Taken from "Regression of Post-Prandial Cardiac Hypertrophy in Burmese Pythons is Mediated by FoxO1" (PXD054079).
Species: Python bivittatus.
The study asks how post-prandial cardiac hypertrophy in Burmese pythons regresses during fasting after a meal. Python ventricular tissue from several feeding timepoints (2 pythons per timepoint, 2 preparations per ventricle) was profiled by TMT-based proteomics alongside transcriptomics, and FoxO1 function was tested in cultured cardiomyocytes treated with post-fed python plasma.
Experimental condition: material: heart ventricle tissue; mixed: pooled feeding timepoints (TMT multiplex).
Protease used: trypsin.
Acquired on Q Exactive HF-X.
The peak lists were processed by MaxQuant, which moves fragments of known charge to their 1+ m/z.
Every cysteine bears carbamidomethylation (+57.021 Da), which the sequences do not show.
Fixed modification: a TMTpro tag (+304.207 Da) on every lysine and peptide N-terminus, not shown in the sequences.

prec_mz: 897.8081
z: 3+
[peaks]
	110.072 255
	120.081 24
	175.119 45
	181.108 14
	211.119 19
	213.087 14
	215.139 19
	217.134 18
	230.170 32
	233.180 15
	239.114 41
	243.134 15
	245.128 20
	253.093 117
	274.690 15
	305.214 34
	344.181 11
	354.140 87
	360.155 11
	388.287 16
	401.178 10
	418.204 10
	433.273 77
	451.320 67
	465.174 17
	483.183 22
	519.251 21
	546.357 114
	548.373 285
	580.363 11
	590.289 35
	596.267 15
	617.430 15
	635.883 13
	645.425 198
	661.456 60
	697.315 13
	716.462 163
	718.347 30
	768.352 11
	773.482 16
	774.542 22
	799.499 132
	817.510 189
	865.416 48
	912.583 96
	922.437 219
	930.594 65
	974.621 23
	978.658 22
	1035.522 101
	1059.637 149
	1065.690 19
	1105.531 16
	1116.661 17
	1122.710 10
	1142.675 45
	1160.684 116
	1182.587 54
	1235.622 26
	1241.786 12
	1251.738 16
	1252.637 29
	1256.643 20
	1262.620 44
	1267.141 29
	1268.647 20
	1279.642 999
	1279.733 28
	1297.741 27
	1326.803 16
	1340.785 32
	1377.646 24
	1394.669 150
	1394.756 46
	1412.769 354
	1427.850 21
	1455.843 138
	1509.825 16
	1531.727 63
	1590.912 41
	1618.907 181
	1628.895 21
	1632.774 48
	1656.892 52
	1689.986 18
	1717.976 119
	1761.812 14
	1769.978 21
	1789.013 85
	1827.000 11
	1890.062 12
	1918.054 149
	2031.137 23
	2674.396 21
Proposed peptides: {"QLVATLETHDPFLGFQATNER": 0.99}
Chemical formula: C114[13C]7H188N30[15N]2O37 | Monoisotopic mass: 2690.3989 Da | Mass error: +1.3 ppm | Source protein: NudC domain-containing protein 1 (NUDCD1, A0A9F2NAP3) | Residues: 548-568 | Observed mass: 2690.402 Da | Residues the ladder does not order: N19-E20
Peaks accounted for: y1 +R (175.12) | y3 +NE (418.20) | y4 +T (519.25) | y5 +A (590.29) | y6 +Q (718.35) | y7 +F (865.42) | y8 +G (922.44) | y9 +L (1035.52) | y10 +F (1182.59) | y11 +P (1279.64) | y12 +D (1394.67) | y13 +H (1531.73) | y14 +T (1632.77) | y15 +E (1761.81) | b1 +Q (433.27) | b2 +L (546.36) | b3 +V (645.43) | b4 +A (716.46) | b5 +T (817.51) | b6 +L (930.59) | b7 +E (1059.64) | b8 +T (1160.68) | b9 +H (1297.74) | b10 +D (1412.77) | b11 +P (1509.83) | b12 +F (1656.89) | b13 +L (1769.98) | b14 +G (1827.00) | y3-17 (401.18) | y11-17 (1262.62) | y12-17 (1377.65) | b5-18 (799.50) | b6-18 (912.58) | b8-18 (1142.68) | b9-18 (1279.73) | b10-18 (1394.76) | a3 (617.43) | a12 (1628.90) | internal TH-28 (211.12) | internal DP (213.09) | internal TL (215.14) | internal PF-28 (217.13) | internal TH (239.11) | internal LE (243.13) | internal PF (245.13) | internal HD (253.09) | internal TLE (344.18) | internal THD (354.14) | internal DPF (360.16) | internal ETHD (483.18) | imm H (110.07) | imm F (120.08) | cleaved tag (305.21)